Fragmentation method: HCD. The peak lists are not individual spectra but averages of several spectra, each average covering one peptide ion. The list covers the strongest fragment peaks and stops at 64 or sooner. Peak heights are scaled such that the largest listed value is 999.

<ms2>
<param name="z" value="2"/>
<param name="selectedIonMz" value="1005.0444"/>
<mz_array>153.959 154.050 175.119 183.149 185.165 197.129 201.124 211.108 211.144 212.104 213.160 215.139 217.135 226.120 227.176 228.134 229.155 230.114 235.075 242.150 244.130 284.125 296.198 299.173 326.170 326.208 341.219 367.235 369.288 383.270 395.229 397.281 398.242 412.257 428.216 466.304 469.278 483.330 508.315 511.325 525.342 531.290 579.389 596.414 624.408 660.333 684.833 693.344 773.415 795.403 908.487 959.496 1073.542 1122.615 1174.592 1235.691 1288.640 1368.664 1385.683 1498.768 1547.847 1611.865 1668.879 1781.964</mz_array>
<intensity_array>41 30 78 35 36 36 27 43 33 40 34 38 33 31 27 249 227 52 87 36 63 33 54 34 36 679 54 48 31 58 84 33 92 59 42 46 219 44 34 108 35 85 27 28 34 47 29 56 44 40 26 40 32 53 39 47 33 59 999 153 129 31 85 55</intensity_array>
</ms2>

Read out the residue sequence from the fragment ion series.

The neutral mass calculated from the precursor m/z 1005.0444 and charge 2+ is 2008.074 Da.

Reading the y ions from the C-terminus, with water plus a proton (19.018) as the start:
y1 175.119: +156.101 = R
y 531.290: +356.171 = an unread stretch
y 660.333: +129.043 = E
y 773.415: +113.082 = L/I
y 959.496: +186.081 = W
y 1073.542: +114.046 = N
y 1174.592: +101.050 = T
y 1288.640: +114.048 = N
y 1385.683: +97.043 = P
y 1498.768: +113.085 = L/I
y 1611.865: +113.097 = L/I
y 1668.879: +57.014 = G
y 1781.964: +113.085 = L/I
From the last y ion to the intact peptide (MH+): 227.12 = possibly L/I + N, or Q + V

b ions read from the N-terminal end; the starting point is a proton (1.007):
b2 228.134: +227.127 = possibly A + R, or L/I + N, or Q + V
b3 341.219: +113.085 = L/I
b4 398.242: +57.023 = G
b5 511.325: +113.083 = L/I
b6 624.408: +113.083 = L/I

So far the sequence reads <227.127>LGLLPNTNWLE<356.171>R, with masses in place of the unread parts. Mass does not tell L from I, so L stands for either.

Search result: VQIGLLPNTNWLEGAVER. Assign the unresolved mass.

227.127 Da is VQ, whose residues add up to 227.127.
356.171 Da is GAVE, whose residues add up to 356.170.
Peptide mass: 2008.074 Da (calculated).

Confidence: 0.99
Interpreted peaks: 1385.683 [y12], 228.134 [b2], 1498.768 [y13], 511.325 [b5], 398.242 [b4], 1668.879 [y15], 531.290 [y5], 175.119 [y1], 412.257 [int(QIGL)], 1368.664 [y12-NH3], 693.344 [y12 2+], 1781.964 [y16], 341.219 [b3], 660.333 [y6], 483.330 [a5], 773.415 [y7], 211.108 [b2-NH3], 212.104 [int(PN)], 959.496 [y8], 1174.592 [y10], 242.150 [int(QI)], 183.149 [int(LP-CO)], 624.408 [b6], 299.173 [int(QIG)], 1288.640 [y11], 211.144 [int(LP)], 397.281 [int(IGLL)], 1073.542 [y9], 1611.865 [y14], 684.833 [y12-NH3 2+], 596.414 [a6], 227.176 [int(LL)]